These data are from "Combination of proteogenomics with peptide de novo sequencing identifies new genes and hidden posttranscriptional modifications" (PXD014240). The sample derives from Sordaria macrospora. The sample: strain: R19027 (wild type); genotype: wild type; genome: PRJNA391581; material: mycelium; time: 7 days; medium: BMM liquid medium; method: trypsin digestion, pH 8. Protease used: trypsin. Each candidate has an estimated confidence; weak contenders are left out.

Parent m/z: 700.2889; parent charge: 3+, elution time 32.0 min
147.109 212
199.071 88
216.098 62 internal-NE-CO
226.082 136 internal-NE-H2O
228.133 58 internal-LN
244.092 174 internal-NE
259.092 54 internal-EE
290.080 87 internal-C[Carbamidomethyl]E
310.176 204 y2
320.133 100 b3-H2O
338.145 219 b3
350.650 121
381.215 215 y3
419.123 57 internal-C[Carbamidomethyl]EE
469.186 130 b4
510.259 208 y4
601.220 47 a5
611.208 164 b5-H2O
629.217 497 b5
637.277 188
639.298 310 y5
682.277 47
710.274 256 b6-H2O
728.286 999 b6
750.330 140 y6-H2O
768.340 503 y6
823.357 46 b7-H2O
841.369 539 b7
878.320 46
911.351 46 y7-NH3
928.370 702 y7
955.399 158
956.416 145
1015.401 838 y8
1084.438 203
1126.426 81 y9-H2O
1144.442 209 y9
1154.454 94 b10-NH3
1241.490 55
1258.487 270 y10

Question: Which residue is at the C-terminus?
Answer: K (lysine).

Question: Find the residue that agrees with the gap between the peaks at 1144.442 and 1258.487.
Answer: That is a gap of 114.045, so it matches asparagine (N) (residue mass 114.043).

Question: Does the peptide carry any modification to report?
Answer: Yes, carbamidomethylation on C5 and carbamidomethylation on C11.

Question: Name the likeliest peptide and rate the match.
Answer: EAHMC[Carbamidomethyl]VLNESC[Carbamidomethyl]EEEAYK [99%]

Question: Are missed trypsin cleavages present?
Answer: No missed sites.